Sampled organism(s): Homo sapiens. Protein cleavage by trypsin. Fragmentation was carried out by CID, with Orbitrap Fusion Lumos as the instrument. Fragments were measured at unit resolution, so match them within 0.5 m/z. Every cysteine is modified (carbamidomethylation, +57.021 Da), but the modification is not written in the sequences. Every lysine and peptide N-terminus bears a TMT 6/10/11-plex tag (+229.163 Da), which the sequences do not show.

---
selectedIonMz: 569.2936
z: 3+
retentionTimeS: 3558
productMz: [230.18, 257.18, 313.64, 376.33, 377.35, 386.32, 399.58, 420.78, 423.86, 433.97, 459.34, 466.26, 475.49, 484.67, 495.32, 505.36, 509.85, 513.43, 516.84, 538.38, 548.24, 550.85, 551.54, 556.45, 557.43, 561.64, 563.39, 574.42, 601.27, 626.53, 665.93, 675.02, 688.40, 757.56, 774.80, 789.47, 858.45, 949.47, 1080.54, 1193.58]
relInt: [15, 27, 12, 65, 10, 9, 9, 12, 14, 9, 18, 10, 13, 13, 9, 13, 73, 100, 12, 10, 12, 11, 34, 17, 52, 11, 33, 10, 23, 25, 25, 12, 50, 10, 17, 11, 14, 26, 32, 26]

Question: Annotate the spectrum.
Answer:
y2 513.43
y6++ 509.85
y1 376.33
b4 688.40
precursor-H2O+++ 563.39
b7 1080.54
y2++ 257.18
b6 949.47
b8 1193.58
y3 626.53
b9++ 665.93
y5++ 459.34
b6++ 475.49
b5 789.47
y4 757.56
y1 isotope 377.35
b6-H2O++ 466.26
b5-H2O++ 386.32
y2-H2O 495.32

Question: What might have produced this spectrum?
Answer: DLDDTCMLHK (99%)

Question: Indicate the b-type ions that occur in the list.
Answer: b4, b5, b6, b7, b8 and b9.

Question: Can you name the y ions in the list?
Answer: y1, y2, y3, y4, y5 and y6.

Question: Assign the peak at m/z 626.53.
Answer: The peak at m/z 626.53 is y3: the last 3 residues (LHK), charge 1+.